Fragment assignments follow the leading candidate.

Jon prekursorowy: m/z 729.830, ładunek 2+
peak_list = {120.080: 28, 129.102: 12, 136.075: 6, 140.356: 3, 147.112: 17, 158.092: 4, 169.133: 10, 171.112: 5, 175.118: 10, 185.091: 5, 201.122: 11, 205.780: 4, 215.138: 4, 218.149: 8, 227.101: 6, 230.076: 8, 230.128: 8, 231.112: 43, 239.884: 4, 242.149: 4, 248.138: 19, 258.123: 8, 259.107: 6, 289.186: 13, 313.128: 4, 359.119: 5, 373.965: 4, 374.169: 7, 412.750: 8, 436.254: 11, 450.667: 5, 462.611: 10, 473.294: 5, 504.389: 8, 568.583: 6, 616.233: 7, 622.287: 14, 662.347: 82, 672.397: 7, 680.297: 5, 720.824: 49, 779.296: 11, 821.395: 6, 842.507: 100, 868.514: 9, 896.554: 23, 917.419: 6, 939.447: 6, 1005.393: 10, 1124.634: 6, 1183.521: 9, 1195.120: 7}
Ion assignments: 147.112 y1 +K, 218.149 y2 +A, 289.186 y3 +A, 436.254 y4 +F, 662.347 y6 +PE, 939.447 y8 +NY, 1183.521 y10 +ED, 129.102 y1-H2O, 201.122 y2-NH3, 258.123 b2-H2O, 259.107 b2-NH3, 616.233 b5-H2O, 779.296 b6-H2O, 1005.393 b8-H2O, 248.138 a2, 720.824 parent-H2O^2, 227.101 int PE, 230.076 int DN, 359.119 int EDN, 374.169 int PEF, 120.080 imm. F, 136.075 imm. Y
Hits:
1. QFEDNYPEFAAK	almost certain, 99%
Molecular formula: C67H91N15O22 | Calculated mass: 1457.6463 Da | Intensity explained: 50% | Order taken from the database: Q1-F2, E3-D4, N5-Y6, P7-E8

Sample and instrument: The sample was prepared from Arabidopsis thaliana. Sample details: strain: Col-0; extract: anti-YFP co-immunoprecipitate. The protease used was trypsin. Mass spectrometer used: Q Exactive. Multiply charged fragments may be listed at their singly charged m/z, since the data were charge-deconvoluted.